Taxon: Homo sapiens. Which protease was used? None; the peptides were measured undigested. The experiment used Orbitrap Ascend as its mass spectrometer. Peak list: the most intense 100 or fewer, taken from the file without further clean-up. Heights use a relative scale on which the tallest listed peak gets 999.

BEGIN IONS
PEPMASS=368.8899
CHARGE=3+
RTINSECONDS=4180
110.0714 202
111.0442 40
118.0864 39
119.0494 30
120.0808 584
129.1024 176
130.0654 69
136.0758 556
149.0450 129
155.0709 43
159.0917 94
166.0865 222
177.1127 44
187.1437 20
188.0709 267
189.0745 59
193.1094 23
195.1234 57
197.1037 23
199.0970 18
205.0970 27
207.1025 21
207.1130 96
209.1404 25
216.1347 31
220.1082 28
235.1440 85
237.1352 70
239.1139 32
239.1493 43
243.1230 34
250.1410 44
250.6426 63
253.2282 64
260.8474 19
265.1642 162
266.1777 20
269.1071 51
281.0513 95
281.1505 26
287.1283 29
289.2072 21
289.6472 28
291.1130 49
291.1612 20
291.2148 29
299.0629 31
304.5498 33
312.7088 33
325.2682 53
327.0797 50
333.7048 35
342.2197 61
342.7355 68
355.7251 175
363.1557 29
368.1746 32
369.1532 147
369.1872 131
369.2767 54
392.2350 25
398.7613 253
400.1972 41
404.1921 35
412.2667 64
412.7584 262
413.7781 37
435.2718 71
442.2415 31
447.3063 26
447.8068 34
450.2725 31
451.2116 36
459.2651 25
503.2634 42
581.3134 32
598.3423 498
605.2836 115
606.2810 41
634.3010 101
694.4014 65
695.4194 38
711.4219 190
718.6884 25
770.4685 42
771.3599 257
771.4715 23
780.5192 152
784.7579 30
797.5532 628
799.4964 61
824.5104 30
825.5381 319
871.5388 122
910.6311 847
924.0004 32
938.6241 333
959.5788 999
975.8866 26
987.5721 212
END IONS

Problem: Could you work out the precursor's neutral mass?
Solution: 1103.648 Da, from (m/z − 1.00728) × 3.

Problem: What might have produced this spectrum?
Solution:
- GRIDRIIYV 98%

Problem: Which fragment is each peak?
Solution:
  118.0864 y1
  136.0758 imm Y
  197.1037 b2-NH3
  281.1505 y2
  291.1612 b5-NH3++
  412.7584 b7++
  442.2415 b4
  581.3134 b5-NH3
  598.3423 b5
  694.4014 b6-NH3
  711.4219 b6
  824.5104 b7
  959.5788 a8
  987.5721 b8